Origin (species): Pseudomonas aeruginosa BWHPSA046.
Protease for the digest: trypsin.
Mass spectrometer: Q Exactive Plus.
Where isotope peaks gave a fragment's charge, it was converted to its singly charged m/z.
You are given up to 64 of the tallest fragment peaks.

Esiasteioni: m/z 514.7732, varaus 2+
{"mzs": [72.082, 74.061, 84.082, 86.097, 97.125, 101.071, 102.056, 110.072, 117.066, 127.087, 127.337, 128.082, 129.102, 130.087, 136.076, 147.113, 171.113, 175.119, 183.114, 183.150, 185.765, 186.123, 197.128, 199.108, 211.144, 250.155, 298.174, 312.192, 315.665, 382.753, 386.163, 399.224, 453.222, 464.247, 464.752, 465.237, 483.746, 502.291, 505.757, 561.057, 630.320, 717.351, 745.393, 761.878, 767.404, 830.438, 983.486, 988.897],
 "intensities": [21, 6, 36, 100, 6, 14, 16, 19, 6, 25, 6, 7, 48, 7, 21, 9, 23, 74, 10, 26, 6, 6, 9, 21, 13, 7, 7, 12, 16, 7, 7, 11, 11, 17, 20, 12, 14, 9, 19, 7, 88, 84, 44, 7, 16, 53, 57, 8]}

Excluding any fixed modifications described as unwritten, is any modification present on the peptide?
No modifications to list.

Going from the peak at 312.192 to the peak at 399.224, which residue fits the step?
The residue mass of serine (S) is 87.032, which matches the gap of 87.032.

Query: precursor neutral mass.
M = (m/z − 1.00728) × 2 = 1027.532 Da.

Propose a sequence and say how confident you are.
  TPLSPEQTR - 0.99

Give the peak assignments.
86.10 (imm L/I) | 630.32 (y5) | 717.35 (y6) | 175.12 (y1) | 830.44 (y7) | 183.15 (int(PL-CO)) | 171.11 (a2) | 199.11 (b2) | 464.75 (y8++ isotope) | 464.25 (y8++) | 102.06 (imm E) | 315.67 (y5++) | 101.07 (imm Q) | 211.14 (int(PL)) | 312.19 (b3) | 399.22 (b4) | 298.17 (int(PLS)) | 74.06 (a1)

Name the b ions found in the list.
b2, b3 and b4.

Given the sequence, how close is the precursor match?
Calculated m/z: 514.7722; error: +2.0 ppm.

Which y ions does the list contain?
y1, y5, y6, y7 and y8.